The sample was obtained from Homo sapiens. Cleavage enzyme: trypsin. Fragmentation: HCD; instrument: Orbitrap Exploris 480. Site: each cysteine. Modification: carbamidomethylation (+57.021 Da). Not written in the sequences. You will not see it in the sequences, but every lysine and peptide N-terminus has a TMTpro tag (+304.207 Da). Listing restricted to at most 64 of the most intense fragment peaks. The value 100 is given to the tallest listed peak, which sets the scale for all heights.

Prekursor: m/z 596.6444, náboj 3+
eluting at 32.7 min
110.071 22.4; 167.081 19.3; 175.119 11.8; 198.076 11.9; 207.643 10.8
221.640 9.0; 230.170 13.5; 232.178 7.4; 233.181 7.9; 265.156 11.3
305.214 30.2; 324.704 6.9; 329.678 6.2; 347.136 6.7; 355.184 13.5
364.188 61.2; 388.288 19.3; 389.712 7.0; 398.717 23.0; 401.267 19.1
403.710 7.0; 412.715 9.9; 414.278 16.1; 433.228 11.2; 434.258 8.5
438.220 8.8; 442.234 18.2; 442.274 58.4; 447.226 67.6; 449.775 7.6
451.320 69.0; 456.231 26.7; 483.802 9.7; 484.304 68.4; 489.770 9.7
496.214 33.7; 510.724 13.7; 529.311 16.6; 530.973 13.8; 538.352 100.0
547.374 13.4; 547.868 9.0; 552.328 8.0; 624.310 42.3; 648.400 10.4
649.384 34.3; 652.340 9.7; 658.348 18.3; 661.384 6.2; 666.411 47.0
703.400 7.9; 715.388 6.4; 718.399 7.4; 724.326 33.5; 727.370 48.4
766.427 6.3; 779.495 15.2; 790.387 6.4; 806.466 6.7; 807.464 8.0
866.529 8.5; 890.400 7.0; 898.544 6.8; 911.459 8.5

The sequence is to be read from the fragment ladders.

A neutral mass of 1786.911 Da follows from the precursor at m/z 596.6444 with charge 3+.

y series from the C-terminal end, starting value H2O + H+ (19.018):
y1 451.320: +432.302 = K(+304.21)
y2 538.352: +87.032 = S
y3 666.411: +128.059 = Q
y4 779.495: +113.084 = L/I
y5 866.529: +87.034 = S
From the end of the y ladder to the whole peptide (MH+): 921.39 = a gap, left open

b ladder, starting at 1.007 for a proton, read from the N-terminus:
b1 442.274: +441.267 = H with the terminal +304.21
b2 529.311: +87.037 = S
b3 658.348: +129.037 = E

The complement of y 866.529 lies 264.05 from b 658.348: a gap, left open

Partial sequence: HSE[gap 264.05]SLQSK. Any L could be I.

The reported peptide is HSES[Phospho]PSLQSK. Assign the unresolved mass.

S[Phospho]P accounts for the 264.05 gap (calc. 264.051).
Calculated mass 1786.911 Da; observed 1786.911 Da.

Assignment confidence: 0.99
Peak identities: 538.352: y2+, 451.320: y1+, 364.188: b4-H3PO4++, 442.274: b1+, 727.370: b4-H3PO4+, 666.411: y3+, 649.384: y3-NH3+, 496.214: b6-H2O++, 305.214: tag ion, 456.231: b6-H3PO4++, 110.071: Imm-H, 658.348: b3+, 529.311: b2+, 414.278: a1+, 779.495: y4+, 265.156: b2++, 648.400: y3-H2O+, 412.715: b5-H3PO4++, 221.640: b1++, 866.529: y5+, 911.459: b6-H3PO4+, 324.704: y3-H2O++, 329.678: b3++